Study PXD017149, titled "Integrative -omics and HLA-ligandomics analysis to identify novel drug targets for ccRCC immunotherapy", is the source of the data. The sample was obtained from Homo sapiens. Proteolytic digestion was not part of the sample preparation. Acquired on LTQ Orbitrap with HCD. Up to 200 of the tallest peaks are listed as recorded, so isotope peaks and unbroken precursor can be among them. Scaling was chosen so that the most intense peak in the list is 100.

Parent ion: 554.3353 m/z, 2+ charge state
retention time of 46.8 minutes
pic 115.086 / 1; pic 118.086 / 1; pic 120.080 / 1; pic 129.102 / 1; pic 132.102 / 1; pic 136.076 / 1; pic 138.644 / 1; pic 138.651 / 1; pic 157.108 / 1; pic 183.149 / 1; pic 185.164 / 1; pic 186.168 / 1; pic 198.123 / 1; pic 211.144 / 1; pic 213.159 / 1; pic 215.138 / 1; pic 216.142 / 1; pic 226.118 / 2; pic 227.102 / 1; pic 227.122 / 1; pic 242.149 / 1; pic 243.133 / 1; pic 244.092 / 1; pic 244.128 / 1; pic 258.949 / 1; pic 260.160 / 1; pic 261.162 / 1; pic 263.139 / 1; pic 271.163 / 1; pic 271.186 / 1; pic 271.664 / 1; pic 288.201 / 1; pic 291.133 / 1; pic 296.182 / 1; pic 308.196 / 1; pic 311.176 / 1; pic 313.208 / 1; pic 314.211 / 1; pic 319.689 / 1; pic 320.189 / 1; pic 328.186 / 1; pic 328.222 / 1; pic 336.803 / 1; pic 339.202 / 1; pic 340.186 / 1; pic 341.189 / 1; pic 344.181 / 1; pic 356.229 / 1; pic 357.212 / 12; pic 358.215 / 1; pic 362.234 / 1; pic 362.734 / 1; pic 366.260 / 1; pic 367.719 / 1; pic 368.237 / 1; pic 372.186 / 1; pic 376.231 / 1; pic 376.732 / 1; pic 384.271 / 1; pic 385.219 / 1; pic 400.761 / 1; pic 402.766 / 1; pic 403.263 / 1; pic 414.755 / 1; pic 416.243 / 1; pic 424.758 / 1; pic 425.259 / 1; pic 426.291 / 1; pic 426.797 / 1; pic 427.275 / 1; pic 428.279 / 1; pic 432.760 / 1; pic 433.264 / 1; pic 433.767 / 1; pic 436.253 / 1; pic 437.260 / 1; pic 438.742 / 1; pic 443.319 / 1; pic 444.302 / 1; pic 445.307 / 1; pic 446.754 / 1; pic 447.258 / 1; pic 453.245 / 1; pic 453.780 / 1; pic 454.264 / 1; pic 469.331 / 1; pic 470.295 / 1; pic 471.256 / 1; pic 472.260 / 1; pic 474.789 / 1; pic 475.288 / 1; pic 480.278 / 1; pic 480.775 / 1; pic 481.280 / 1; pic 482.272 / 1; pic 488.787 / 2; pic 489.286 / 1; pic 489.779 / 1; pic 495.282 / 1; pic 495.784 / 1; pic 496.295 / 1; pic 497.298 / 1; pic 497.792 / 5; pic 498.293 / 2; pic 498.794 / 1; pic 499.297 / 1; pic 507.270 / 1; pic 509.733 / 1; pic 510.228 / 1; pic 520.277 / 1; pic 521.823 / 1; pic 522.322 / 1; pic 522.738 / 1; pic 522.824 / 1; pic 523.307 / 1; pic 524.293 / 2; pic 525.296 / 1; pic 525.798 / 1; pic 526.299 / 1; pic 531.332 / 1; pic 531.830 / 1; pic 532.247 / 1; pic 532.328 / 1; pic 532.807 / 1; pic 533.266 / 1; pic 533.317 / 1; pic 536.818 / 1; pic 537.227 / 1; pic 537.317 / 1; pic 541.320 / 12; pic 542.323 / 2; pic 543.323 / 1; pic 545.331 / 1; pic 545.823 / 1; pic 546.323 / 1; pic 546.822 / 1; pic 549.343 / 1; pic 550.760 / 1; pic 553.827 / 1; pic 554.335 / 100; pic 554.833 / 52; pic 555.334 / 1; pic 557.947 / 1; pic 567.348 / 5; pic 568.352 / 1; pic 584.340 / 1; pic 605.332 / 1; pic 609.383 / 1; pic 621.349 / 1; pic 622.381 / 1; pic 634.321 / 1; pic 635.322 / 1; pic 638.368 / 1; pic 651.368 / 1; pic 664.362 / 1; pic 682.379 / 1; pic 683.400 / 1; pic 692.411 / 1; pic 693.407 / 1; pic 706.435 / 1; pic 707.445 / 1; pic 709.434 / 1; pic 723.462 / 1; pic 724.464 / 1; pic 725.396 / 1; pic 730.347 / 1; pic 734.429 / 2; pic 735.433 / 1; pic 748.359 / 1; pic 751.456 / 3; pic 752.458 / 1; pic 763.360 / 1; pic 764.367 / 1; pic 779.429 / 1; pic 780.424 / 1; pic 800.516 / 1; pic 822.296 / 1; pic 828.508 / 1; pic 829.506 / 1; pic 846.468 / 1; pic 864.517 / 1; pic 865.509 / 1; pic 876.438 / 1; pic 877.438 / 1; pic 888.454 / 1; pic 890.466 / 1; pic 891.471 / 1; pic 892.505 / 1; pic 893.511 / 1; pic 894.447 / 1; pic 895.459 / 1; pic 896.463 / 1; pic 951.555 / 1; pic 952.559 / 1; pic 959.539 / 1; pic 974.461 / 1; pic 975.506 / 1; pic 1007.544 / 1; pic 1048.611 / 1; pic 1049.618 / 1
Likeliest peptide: RRLDPIPQL
Chance of being right: 99%
Modified residues: none | Molecular formula: C49H86N16O13 | Precursor mass error: +0.0 ppm | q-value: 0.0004 | Protein match: Store-operated calcium entry-associated regulatory factor (SARAF, Q96BY9) | Position in protein: 56-64 | Organism: Homo sapiens | Neutral mass: 1106.656 Da | Order not fixed by the main ion series: none
Labelled peaks: 132.102 is y1; 183.149 is internal PI-CO; 198.123 is internal PQ-CO; 211.144 is internal PI; 226.118 is internal PQ; 227.122 is internal PQ isotope; 242.149 is y2-H2O; 243.133 is y2-NH3; 260.160 is y2; 261.162 is y2 isotope; 271.163 is b4++; 271.664 is b4++ isotope; 296.182 is b2-NH3; 308.196 is internal PIP; 311.176 is b5-NH3++; 313.208 is b2; 314.211 is b2 isotope; 319.689 is b5++; 320.189 is b5++ isotope; 339.202 is y3-H2O; 340.186 is y3-NH3; 341.189 is y3-NH3 isotope; 357.212 is y3; 358.215 is y3 isotope; 367.719 is b6-NH3++; 376.231 is b6++; 376.732 is b6++ isotope; 385.219 is internal RLD; 416.243 is b7-NH3++; 424.758 is b7++; 425.259 is b7++ isotope; 426.291 is b3; 436.253 is internal PIPQ; 437.260 is internal PIPQ isotope; 470.295 is y4; 480.278 is b8-NH3++; 480.775 is b8-NH3++ isotope; 481.280 is b8-NH3++ 2nd isotope; 482.272 is internal RLDP; 488.787 is b8++; 489.286 is b8++ isotope; 523.307 is b4-H2O; 524.293 is b4-NH3; 525.296 is b4-NH3 isotope; 526.299 is b4-NH3 2nd isotope; 541.320 is b4; 542.323 is b4 isotope; 543.323 is b4 2nd isotope; 545.331 is p-H2O++; 545.823 is p-NH3++; 546.323 is p-NH3++ isotope; 546.822 is p-NH3++ 2nd isotope; 554.335 is p++; 554.833 is p++ isotope; 555.334 is p++ 2nd isotope; 567.348 is y5; 568.352 is y5 isotope; 621.349 is b5-NH3; 638.368 is b5; 664.362 is y6-H2O; 682.379 is y6; 723.462 is a6; 724.464 is a6 isotope; 734.429 is b6-NH3; 735.433 is b6-NH3 isotope; 751.456 is b6; 752.458 is b6 isotope; 951.555 is y8; 952.559 is y8 isotope; 959.539 is b8-NH3